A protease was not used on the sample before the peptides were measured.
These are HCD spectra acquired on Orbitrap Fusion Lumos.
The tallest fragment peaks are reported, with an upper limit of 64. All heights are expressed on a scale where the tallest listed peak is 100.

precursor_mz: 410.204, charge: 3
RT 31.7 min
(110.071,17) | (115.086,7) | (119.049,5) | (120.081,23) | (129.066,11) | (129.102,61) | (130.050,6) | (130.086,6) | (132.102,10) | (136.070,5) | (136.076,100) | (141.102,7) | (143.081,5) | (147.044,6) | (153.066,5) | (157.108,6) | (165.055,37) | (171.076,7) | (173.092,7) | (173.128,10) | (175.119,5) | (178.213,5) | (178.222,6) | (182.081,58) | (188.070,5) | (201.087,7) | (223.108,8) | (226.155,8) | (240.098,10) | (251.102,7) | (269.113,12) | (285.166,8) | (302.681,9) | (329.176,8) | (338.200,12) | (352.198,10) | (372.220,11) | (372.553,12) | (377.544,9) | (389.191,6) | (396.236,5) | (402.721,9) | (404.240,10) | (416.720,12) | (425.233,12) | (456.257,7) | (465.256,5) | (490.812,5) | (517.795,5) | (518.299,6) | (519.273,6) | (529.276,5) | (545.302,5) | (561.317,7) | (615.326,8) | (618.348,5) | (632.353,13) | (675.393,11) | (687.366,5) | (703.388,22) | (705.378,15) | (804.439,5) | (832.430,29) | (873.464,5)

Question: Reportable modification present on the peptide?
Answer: None to report.

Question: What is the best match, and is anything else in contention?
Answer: KRFEAAEQSY (confidence 0.99)

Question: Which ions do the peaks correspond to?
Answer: 120.08 is F immonium; 136.08 is Y immonium; 182.08 is y(1); 251.10 is y(2)-H2O; 269.11 is y(2); 352.20 is b(6)^2; 416.72 is b(7)^2; 561.32 is b(4); 615.33 is b(5)-NH3; 632.35 is b(5); 675.39 is a(6); 703.39 is b(6); 804.44 is a(7); 832.43 is b(7)

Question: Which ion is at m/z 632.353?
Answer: The ion at m/z 632.353 is b(5), corresponding to the first 5 residues (KRFEA), charge 1+.

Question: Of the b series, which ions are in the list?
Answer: b4, b5, b6 and b7.

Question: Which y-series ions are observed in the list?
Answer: y1 and y2.